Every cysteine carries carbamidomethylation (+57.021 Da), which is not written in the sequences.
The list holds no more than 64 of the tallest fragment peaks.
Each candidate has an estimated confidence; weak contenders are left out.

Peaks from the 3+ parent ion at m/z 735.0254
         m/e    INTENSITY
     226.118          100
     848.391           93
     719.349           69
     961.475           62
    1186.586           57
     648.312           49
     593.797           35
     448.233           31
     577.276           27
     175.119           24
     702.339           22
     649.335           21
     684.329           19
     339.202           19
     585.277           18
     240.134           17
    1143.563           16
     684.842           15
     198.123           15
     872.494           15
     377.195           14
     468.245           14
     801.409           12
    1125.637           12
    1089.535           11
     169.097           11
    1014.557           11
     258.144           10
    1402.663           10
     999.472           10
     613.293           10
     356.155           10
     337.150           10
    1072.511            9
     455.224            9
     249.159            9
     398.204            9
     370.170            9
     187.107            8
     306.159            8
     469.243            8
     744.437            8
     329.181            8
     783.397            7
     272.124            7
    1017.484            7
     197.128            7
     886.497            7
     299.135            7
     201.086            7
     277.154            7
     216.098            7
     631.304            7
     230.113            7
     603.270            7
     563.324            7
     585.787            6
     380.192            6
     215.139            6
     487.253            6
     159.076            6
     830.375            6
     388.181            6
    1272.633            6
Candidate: VSAASASGAVSEPQIEAAEAAMR
Probability correct: 99%
PTMs: none
Molecular formula: C90H151N27O35S
Mass error: -1.9 ppm
Explained intensity: 79%
Backbone bonds with an ion: 18 of 22
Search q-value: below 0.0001
Protein match: Acetyltransferase, GNAT family (SPO3758, Q5LM05)
Residues: 36-58
Species: Ruegeria pomeroyi
Order not shown by the fragments: V1-S2, S5-A6, S7-G8, S11-E12
Labelled peaks: {"226.118": "int. PQ", "848.391": "y(8)", "719.349": "y(7)", "961.475": "y(9)", "1186.586": "y(11)", "648.312": "y(6)", "593.797": "y(11)^2+", "448.233": "y(4)", "577.276": "y(5)", "175.119": "y(1)", "702.339": "b(9)", "684.329": "b(9)-H2O", "339.202": "int. PQI", "240.134": "b(3)-H2O", "198.123": "int. PQ-CO", "377.195": "y(3)", "468.245": "int. EPQI", "801.409": "b(10)", "1089.535": "y(10)", "169.097": "b(2)-H2O", "258.144": "b(3)", "1402.663": "y(13)", "999.472": "b(12)-H2O", "613.293": "b(8)-H2O", "1072.511": "y(10)-NH3", "398.204": "b(5)-H2O", "187.107": "b(2)", "306.159": "y(2)", "469.243": "b(6)-H2O", "329.181": "b(4)", "783.397": "b(10)-H2O", "272.124": "int. EAA", "1017.484": "b(12)", "201.086": "int. EA", "216.098": "int. ASG", "631.304": "b(8)", "230.113": "int. SAA", "487.253": "b(6)", "159.076": "int. SA", "830.375": "y(8)-H2O"}

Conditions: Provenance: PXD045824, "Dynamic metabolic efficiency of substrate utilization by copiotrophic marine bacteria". The study covers Alteromonas macleodii and Ruegeria pomeroyi DSS-3. Two copiotrophic marine bacteria, Ruegeria pomeroyi DSS-3 and Alteromonas macleodii MIT1002, were grown in batch culture on glucose, acetate, or both at equal carbon equivalents. Growth, uptake, respiration and gene and protein expression were followed through the growth cycle to understand determinants of bacterial growth and carbon use efficiency. Proteomes of biological triplicates were measured by label-free LC-MS/MS. Recorded for this sample: strain: DSS-3; material: cells; medium: acetate. Proteolytic enzyme: trypsin. Tandem mass spectra were obtained on Orbitrap Fusion.